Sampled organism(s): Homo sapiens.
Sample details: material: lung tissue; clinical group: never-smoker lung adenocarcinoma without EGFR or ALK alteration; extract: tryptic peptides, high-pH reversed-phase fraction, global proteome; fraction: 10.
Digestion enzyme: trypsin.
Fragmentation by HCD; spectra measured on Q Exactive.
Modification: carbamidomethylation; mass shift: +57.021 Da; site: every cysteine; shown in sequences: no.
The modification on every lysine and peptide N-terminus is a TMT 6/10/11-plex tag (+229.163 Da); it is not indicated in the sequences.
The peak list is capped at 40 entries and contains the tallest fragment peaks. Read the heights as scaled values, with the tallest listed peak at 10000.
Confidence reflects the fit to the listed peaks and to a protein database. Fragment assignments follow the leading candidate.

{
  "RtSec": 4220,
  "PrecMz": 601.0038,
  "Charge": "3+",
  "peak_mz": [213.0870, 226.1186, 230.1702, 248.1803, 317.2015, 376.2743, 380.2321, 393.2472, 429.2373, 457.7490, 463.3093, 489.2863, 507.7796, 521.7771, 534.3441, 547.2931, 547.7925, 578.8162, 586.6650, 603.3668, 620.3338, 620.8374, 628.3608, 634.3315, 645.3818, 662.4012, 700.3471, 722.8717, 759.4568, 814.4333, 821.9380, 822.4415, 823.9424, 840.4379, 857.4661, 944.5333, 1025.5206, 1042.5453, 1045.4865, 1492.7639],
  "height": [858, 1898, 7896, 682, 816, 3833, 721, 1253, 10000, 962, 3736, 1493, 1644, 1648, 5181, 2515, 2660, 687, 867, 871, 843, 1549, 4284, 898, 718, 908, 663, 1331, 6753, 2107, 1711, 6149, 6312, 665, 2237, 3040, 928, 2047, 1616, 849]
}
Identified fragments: y1 at 376.2743, y2 at 463.3093, y3 at 534.3441, y4 at 662.4012, y5 at 759.4568, y5++ at 380.2321, y7 at 944.5333, y9++ at 578.8162, b1 at 317.2015, b3 at 489.2863, b4 at 645.3818, b6 at 857.4661, b6++ at 429.2373, b7++ at 457.7490, b8 at 1042.5453, b8++ at 521.7771, b10++ at 634.3315, b4-NH3 at 628.3608, b6-NH3 at 840.4379, b8-NH3 at 1025.5206, PN(+0.98) internal at 213.0870, QP internal at 226.1186, tag ion at 230.1702
Plausible peptides:
1. STARPN(+0.98)GQPQASK	almost certain, 98%
Molecular formula: C70[13C]8H131N21[15N]2O25
Calculated monoisotopic mass: 1799.9896 Da
Bond coverage: 10 of 12
Source protein: Ras-related protein Rab-5B (RAB5B, P61020)
Location: 5-17
Measured neutral mass: 1799.990 Da